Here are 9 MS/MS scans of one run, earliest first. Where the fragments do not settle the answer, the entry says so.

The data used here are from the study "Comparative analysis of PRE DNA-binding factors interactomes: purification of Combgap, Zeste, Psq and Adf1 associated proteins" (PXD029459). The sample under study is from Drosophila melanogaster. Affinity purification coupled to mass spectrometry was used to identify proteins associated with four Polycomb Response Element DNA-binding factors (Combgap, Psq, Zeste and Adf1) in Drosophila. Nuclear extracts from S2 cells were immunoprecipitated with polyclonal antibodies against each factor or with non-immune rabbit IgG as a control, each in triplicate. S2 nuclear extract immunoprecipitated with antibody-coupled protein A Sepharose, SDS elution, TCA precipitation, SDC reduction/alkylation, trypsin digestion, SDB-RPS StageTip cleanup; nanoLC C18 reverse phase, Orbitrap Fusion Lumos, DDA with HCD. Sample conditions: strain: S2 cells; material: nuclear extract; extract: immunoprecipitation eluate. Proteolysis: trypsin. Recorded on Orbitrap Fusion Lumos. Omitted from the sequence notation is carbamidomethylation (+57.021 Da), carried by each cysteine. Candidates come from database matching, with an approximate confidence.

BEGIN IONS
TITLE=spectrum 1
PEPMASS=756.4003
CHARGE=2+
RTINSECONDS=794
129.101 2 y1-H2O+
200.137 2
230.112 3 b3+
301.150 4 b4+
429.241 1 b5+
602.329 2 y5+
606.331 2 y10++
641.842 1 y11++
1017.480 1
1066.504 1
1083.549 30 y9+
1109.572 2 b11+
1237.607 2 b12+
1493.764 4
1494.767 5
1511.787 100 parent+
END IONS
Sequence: TGAAKPQQQAQQQK
Probability correct: 0.90
Competing matches: -
Monoisotopic mass: 1510.7852 Da
Intensity explained: 92%
Protein: Elongation factor 1-gamma (eEF1gamma, Q9NJH0)
Species: Drosophila melanogaster

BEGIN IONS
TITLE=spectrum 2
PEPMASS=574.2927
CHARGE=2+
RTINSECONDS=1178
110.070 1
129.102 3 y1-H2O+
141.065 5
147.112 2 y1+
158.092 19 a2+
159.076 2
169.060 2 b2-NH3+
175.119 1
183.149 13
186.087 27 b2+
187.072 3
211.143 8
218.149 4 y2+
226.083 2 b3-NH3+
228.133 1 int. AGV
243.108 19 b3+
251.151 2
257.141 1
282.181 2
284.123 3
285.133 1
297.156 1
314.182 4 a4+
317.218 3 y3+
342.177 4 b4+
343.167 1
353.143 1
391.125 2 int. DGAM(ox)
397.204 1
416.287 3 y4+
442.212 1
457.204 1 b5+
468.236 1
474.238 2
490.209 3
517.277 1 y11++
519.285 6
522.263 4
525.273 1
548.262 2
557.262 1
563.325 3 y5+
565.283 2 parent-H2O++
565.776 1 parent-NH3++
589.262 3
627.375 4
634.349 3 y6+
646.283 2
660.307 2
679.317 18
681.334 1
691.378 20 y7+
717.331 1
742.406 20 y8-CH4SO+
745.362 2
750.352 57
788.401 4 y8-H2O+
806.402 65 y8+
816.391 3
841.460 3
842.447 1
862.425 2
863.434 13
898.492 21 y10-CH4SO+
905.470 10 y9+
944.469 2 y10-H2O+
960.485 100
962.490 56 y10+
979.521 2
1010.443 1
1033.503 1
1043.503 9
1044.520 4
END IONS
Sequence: NAGVDGAM(ox)VVAK
Probability correct: 0.99
Competing matches: -
Monoisotopic mass: 1146.5703 Da
Intensity explained: 50%
Likely co-fragmented peptide: GEPIACGSTVR, 2+, precursor 573.78. Ions: y1+ 175.119, b2+ 187.072, b3+ 284.123, y5+ 519.285, y6+ 679.317, y7+ 750.352, y8+ 863.434, y9+ 960.485

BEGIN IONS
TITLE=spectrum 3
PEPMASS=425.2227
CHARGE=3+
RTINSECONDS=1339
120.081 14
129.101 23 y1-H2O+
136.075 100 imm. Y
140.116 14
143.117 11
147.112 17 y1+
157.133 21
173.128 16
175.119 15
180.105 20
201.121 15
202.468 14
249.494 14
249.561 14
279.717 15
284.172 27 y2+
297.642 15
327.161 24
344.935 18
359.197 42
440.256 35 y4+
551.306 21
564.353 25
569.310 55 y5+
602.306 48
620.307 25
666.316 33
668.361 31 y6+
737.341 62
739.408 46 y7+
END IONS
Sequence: YSNGLAVEGVHK
Probability correct: 0.99
Competing matches: -
Monoisotopic mass: 1272.6463 Da
Intensity explained: 40%

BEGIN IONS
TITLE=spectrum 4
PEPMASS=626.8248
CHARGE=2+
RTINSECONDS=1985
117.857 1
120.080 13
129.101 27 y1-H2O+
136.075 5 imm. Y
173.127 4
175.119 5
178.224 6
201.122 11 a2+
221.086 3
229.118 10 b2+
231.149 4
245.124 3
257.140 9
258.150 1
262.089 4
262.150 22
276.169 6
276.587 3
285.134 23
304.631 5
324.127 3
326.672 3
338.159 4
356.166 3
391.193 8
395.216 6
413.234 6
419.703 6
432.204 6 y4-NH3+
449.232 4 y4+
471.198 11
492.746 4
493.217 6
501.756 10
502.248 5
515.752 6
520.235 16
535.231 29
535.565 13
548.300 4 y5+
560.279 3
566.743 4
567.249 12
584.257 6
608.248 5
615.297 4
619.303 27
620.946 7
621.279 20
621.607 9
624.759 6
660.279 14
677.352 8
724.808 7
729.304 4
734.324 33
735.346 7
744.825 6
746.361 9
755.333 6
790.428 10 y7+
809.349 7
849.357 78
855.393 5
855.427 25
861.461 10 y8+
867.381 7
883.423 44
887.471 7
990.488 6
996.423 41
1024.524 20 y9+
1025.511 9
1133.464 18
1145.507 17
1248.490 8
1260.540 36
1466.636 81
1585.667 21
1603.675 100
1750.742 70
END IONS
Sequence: VEYALEVTSNK
Probability correct: 0.90
Competing matches: -
Monoisotopic mass: 1251.6347 Da
Intensity explained: 9%
Likely co-fragmented peptide: KFHFADHFDDVEESR, 3+, precursor 626.95. Ions: y1+ 175.119, y2+ 262.150, b2+ 276.169, y3+ 391.193, y4+ 520.235, y5+ 619.303, y6+ 734.324, b6+ 746.361, y7+ 849.357, y8+ 996.423, b9+ 1145.507, b10+ 1260.540, y13+ 1603.675, y14+ 1750.742

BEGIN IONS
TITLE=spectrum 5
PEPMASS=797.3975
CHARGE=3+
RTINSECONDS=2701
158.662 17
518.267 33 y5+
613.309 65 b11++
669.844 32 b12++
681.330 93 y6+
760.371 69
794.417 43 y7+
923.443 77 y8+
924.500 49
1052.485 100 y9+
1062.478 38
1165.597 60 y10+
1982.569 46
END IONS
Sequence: GKDVVHQM(ox)SVQLEELYNGATR
Probability correct: 0.90
Competing matches: -
Monoisotopic mass: 2389.1696 Da
Intensity explained: 70%
Protein: DnaJ-like-2, isoform A (Droj2, Q9VFV9)
Species: Drosophila melanogaster

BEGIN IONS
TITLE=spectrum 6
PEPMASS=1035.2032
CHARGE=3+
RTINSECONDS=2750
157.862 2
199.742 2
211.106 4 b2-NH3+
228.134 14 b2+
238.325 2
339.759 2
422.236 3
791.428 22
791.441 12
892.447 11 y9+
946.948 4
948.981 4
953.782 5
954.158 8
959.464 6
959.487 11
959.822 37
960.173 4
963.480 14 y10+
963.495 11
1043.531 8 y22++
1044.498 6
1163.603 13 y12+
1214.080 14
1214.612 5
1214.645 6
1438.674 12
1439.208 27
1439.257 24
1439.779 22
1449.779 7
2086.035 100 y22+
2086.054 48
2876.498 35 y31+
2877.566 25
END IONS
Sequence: VQPGGPINAALPPHSFAGGTATVATSQSSGGIR
Probability correct: 0.60
Competing matches: anything else 0.40

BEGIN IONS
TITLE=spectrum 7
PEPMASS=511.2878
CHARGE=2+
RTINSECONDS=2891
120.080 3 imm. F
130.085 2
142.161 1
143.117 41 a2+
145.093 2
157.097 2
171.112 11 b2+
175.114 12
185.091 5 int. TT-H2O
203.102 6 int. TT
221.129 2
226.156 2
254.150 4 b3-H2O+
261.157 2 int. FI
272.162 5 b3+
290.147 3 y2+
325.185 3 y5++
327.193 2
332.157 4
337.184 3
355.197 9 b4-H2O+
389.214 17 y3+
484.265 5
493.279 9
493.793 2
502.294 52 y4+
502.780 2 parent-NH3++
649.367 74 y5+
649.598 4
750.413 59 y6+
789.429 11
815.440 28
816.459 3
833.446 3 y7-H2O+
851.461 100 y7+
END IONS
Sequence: GITTFIVDR
Probability correct: 0.99
Competing matches: -
Monoisotopic mass: 1020.5604 Da
Intensity explained: 81%

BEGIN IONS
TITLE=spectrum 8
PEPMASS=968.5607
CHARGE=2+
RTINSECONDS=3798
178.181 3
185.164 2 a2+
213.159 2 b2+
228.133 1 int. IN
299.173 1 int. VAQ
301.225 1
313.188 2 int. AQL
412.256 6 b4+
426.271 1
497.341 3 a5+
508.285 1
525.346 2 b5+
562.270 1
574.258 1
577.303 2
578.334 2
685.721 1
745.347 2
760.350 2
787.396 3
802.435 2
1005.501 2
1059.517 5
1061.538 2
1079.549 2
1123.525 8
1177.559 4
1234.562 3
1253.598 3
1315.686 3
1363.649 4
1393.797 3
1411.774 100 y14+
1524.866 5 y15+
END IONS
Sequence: LVAQLPPSINALTGVDLSK
Probability correct: 0.60
Competing matches: anything else 0.40

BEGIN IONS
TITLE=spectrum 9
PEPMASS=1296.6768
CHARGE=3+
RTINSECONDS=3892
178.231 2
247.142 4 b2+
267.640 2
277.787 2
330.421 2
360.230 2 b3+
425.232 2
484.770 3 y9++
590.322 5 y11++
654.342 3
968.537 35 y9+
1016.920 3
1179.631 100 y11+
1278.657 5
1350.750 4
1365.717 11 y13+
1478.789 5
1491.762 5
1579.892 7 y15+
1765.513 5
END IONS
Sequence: FVLPEGYEADKVTSTLSSDGVLTISVPNPPGVQETLK
Probability correct: 0.60
Competing matches: anything else 0.40